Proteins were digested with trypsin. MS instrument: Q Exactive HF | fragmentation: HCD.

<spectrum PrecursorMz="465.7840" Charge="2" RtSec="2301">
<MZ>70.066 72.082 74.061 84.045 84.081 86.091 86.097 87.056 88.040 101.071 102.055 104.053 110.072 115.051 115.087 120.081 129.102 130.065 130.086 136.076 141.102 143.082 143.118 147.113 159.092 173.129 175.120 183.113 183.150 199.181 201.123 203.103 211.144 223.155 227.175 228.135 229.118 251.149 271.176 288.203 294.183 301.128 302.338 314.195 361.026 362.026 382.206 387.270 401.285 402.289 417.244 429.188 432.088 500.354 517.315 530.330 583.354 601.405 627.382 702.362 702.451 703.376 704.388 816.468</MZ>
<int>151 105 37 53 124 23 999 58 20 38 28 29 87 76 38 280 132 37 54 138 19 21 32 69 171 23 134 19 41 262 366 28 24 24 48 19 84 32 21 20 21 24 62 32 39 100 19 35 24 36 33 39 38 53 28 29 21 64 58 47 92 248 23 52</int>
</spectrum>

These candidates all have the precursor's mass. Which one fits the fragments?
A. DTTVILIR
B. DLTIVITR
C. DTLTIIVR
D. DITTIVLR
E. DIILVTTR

D
Match counts for b and y ions: 3 for A, 4 for B, 4 for C, 7 for D and 3 for E.

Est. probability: 99%
Assignments: 86.097 [imm. L/I], 201.123 [a2], 175.120 [y1], 72.082 [imm. V], 702.451 [y6], 229.118 [b2], 601.405 [y5], 500.354 [y4], 74.061 [imm. T], 387.270 [y3], 271.176 [y2-NH3], 288.203 [y2], 88.040 [a1]
Looks chimeric with: KAVGLNWPIGNVK [z=3] - 147.113 [y1], 417.244 [y4], 530.330 [y5], 583.354 [b6], 627.382 [y6]